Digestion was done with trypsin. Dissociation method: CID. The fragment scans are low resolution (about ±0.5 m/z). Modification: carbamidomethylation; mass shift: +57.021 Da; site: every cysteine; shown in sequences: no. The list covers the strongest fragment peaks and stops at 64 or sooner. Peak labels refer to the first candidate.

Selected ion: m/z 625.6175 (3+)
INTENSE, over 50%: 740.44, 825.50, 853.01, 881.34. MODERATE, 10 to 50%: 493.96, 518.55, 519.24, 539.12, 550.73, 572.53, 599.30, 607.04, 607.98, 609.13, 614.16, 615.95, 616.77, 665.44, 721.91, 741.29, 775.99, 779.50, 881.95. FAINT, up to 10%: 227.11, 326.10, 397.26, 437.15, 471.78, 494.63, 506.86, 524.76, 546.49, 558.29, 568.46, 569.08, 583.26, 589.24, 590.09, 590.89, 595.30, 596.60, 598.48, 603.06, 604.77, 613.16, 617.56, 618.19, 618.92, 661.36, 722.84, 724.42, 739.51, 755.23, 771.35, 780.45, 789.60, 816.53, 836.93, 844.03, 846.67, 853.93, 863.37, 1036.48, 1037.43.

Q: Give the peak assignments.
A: 539.12 [y4], 755.23 [y6], 506.86 [y8++], 607.98 [y10++], 665.44 [y11++], 721.91 [y12++], 779.50 [y13++], 853.01 [y14++], 881.34 [y15++], 546.49 [b5], 661.36 [b6], 863.37 [b8], 618.19 [b11++]

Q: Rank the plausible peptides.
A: IGFDLDSDEKDTSYNR (confidence 99%)

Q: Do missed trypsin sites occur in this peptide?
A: The peptide has 1, after K10.